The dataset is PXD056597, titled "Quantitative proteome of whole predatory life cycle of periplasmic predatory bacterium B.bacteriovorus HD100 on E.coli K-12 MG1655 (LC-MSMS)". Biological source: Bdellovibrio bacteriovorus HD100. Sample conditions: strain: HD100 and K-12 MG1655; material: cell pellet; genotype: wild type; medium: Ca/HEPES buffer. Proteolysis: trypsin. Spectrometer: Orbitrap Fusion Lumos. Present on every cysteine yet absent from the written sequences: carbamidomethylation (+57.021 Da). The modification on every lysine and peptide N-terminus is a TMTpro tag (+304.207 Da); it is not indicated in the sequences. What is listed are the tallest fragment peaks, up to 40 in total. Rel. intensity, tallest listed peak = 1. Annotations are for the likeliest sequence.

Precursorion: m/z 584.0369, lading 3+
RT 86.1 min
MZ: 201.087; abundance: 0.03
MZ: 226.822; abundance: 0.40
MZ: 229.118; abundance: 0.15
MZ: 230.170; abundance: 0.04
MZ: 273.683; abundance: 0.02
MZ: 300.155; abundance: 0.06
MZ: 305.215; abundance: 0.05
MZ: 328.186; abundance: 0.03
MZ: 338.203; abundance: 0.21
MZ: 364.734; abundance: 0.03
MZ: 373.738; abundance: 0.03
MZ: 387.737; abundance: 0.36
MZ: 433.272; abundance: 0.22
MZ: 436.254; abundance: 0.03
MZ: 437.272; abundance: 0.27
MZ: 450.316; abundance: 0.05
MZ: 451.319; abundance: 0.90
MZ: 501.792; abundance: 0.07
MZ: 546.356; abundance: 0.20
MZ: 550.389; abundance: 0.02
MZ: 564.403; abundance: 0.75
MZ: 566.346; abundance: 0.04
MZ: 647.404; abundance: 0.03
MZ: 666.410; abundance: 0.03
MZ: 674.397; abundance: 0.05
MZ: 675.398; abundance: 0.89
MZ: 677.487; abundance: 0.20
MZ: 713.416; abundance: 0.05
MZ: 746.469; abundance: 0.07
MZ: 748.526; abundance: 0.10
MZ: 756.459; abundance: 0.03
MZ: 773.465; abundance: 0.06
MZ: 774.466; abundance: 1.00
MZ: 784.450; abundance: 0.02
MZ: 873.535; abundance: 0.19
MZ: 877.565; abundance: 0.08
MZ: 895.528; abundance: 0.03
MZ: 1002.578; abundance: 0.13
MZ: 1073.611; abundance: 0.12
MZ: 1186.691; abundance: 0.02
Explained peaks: 201.087 = internal-EA, 229.118 = internal-EV, 300.155 = internal-VEA, 305.215 = cleaved tag, 328.186 = internal-EVV, 433.272 = b1, 451.319 = y1, 546.356 = b2, 564.403 = y2, 647.404 = a3, 675.398 = b3, 677.487 = y3, 746.469 = a4, 748.526 = y4, 756.459 = b4-H2O, 774.466 = b4, 873.535 = b5, 877.565 = y5, 1002.578 = b6, 1073.611 = b7, 1186.691 = b8
Peptide call: QIEVVEALIK (confidence 99%)
Chemical formula: C68[13C]14H142N14[15N]4O22; Calculated mass: 1749.0897 Da; Intensity explained: 74%; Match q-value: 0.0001; Protein: GTPase HflX (hflX, Q6MM17); Species: Bdellovibrio bacteriovorus; Precursor neutral mass: 1749.089 Da